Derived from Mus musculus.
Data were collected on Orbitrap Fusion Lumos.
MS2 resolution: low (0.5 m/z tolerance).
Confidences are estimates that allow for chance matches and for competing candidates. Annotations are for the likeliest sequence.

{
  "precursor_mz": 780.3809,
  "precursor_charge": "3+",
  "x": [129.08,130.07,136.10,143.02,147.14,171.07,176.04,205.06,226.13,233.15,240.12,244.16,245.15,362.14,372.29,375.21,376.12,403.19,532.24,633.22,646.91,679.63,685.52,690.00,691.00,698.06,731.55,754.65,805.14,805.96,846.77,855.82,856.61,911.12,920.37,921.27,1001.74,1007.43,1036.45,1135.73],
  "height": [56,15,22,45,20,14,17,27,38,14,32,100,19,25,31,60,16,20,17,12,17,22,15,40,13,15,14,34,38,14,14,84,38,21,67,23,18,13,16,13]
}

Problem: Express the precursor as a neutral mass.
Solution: Multiplying (m/z − 1.00728) by 3 gives a neutral mass of 2338.121 Da.

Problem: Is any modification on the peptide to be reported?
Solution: Yes. Modification(s): phosphorylation on S3.

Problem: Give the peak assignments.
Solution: 147.14 [y1 +K], 244.16 [y2 +P], 372.29 [y3 +K], 690.00 [y13++], 754.65 [y14++ +E], 805.14 [y15++ +T], 855.82 [y16++ +T], 920.37 [y17++ +E], 1001.74 [y18++ +Y], 171.07 [b2 +GL], 129.08 [y1-H2O], 226.13 [y2-H2O], 911.12 [y17-H2O++], 240.12 [b3-H3PO4], 403.19 [b4-H3PO4], 532.24 [b5-H3PO4], 633.22 [b6-H3PO4], 143.02 [a2], 136.10 [Imm-Y]

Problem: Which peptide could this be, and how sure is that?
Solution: GLS[Phospho]YETTESPRPVGQVADKPK [0.95]

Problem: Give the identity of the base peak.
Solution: The m/z 244.16 peak is y2, meaning the last 2 residues (PK), charge 1+.